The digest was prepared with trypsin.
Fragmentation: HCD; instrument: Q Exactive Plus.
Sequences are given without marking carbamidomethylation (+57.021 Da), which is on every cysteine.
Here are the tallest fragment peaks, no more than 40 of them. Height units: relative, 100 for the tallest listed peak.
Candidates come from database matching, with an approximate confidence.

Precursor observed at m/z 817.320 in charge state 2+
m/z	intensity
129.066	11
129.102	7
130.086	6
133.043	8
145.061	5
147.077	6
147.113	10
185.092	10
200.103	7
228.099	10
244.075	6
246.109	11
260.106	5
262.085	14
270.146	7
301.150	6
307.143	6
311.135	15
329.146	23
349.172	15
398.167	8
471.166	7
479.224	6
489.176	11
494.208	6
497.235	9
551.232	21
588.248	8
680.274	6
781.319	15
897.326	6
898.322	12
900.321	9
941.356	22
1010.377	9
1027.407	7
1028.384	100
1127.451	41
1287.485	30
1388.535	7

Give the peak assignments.
147.113 = y1 +K, 349.172 = y3 +SD, 551.232 = y5 +SN(+0.98), 680.274 = y6 +E, 781.319 = y7 +T, 941.356 = y8 +C, 1028.384 = y9 +S, 1127.451 = y10 +V, 1287.485 = y11 +C, 1388.535 = y12 +T, 145.061 = b2 +SG, 246.109 = b3 +T, 129.102 = y1-H2O, 130.086 = y1-NH3, 1010.377 = y9-H2O, 228.099 = b3-H2O, 329.146 = b4-H2O, 489.176 = b5-H2O, 588.248 = b6-H2O, 244.075 = internal-TC-H2O, 260.106 = internal-CV, 262.085 = internal-TC, 133.043 = imm(C(cam))

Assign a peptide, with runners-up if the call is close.
SGTTCVSCTESN(+0.98)SDK
Assignment confidence: almost certain, 98%
Also possible: -